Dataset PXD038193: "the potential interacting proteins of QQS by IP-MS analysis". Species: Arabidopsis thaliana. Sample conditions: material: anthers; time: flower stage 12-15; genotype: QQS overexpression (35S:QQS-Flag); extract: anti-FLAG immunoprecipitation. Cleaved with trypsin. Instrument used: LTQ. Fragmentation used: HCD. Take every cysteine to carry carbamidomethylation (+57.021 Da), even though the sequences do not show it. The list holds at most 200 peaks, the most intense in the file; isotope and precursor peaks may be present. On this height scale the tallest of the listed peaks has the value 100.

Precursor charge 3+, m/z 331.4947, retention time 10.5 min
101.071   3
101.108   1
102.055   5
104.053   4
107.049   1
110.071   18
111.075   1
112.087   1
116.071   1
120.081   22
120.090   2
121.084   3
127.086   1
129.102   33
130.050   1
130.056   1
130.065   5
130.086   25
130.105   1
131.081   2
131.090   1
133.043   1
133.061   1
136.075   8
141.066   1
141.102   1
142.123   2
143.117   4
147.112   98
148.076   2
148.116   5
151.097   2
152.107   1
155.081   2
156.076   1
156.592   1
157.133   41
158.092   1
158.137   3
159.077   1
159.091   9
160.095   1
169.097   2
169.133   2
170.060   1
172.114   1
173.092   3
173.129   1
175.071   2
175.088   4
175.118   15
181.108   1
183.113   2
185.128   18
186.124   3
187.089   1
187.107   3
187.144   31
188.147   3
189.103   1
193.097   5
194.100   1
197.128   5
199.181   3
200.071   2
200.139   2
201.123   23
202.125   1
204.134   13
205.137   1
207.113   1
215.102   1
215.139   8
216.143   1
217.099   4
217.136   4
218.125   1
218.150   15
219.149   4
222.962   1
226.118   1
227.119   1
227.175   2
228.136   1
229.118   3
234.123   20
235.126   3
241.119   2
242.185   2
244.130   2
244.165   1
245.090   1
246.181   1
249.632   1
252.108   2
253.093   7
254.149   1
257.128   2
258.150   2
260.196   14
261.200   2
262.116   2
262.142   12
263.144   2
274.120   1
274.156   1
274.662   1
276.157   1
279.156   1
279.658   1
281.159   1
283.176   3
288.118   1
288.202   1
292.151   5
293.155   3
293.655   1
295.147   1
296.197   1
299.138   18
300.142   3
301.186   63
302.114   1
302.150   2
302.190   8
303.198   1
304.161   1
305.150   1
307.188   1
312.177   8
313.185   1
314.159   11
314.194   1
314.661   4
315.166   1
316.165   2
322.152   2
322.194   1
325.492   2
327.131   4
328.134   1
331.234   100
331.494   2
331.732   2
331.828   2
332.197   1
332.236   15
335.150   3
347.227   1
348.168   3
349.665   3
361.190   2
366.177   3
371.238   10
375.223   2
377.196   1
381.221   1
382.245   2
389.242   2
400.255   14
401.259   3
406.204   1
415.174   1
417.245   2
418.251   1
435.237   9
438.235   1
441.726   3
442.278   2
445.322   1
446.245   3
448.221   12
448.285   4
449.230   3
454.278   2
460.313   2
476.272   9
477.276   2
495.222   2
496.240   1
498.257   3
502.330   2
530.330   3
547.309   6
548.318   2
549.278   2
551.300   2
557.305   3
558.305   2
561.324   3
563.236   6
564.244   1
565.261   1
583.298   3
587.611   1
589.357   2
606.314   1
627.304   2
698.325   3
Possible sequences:
- HDIEWHR - fairly confident, 90%
Chemical formula: C44H61N15O12
Monoisotopic mass: 991.4624 Da
Share of listed intensity explained: 10%
Stretches of unproven order: H1-D2
Interpreted peaks:
110.071: imm. H
175.118: y(1)+
314.159: y(4)++
159.091: imm. W
312.177: y(2)+
253.093: b(2)+
102.055: imm. E
314.661: y(4)++ M+1
498.257: y(3)+
366.177: b(3)+
348.168: b(3)-H2O+
331.494: p+++
495.222: b(4)+
331.828: p+++ M+1
627.304: y(4)+
325.492: p-H2O+++
241.119: y(3)-NH3++
305.150: y(4)-H2O++
112.087: imm. R-NH3
160.095: imm. W M+1
249.632: y(3)++
156.592: y(2)++
158.092: y(1)-NH3+
295.147: y(2)-NH3+
111.075: imm. H M+1